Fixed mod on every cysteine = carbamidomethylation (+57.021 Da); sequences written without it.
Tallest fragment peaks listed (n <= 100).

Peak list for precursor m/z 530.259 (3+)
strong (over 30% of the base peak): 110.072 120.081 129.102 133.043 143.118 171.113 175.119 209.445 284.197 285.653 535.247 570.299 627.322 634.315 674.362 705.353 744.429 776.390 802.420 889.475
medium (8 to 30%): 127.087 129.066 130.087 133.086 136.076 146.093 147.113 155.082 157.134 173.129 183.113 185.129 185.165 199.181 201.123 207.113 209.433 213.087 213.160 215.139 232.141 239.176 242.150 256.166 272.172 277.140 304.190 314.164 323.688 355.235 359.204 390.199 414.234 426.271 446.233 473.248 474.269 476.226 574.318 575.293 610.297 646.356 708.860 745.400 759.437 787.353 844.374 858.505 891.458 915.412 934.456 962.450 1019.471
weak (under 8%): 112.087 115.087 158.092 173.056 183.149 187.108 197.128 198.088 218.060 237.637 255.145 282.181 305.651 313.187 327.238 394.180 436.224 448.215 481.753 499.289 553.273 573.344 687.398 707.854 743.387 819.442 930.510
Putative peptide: DGFRVVAGCGPNSPR
Est. probability: 99%
Other contenders: n/a
Modifications: only the fixed ones
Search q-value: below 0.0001
From protein: Acetoacetyl-CoA reductase (phaB, P14697)
Position in protein: 26-40
Protein's organism: Cupriavidus necator
Annotation: y1 175.119, y2 272.172, y3 359.204, y4 473.248, y5 570.299, y5^2+ 285.653, y6 627.322, y6^2+ 314.164, y7 787.353, y7^2+ 394.180, y8 844.374, y9 915.412, y13^2+ 708.860, b2 173.056, b4 476.226, b5 575.293, b6 674.362, b7 745.400, b8 802.420, b9 962.450, b10 1019.471, y1-17 158.092, y2-17 255.145, y5-17 553.273, y5-17^2+ 277.140, y6-17 610.297, y6-17^2+ 305.651, a9 934.456, imm. R-17 112.087, imm. F 120.081, imm. C(cam) 133.043

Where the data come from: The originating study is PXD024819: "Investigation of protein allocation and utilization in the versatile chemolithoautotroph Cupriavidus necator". In terms of species, the sample is from Cupriavidus necator H16. Experimental condition: strain: H16 (DSM 428); genome: GCA_000009285.2; material: whole cells; setting: chemostat steady state; medium: minimal medium, ammonium limitation (fructose carbon source); dilution rate: 0.25 per hour. Digestion: trypsin. Peptides were fragmented with HCD and the spectra were recorded on Q Exactive HF.